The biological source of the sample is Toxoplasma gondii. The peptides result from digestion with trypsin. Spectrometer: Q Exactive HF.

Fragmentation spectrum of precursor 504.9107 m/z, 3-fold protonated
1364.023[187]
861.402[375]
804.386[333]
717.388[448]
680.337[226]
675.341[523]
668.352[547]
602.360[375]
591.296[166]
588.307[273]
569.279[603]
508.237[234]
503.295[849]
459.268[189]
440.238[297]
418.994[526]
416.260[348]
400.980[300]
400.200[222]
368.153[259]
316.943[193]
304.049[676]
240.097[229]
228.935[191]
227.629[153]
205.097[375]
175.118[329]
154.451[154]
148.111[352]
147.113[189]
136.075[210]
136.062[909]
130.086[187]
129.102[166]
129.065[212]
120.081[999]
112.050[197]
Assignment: QQQLEAM[+15.9949]VEQHR 90%
Elemental formula: C61H101N21O22S
Mass error: -3.2 ppm
Protein: Uncharacterized protein (TGME49_237180, S8ET73)
Location: 110-121
Protein's organism: Toxoplasma gondii
Measured neutral mass: 1511.710 Da
Order taken from the database: Q1-L4, E5-M7, Q10-H11
Peak annotations:
175.118 y1
240.097 b2-17
368.153 b3-17
440.238 y3
508.237 y8^2
569.279 y4
668.352 y5
680.337 b6-18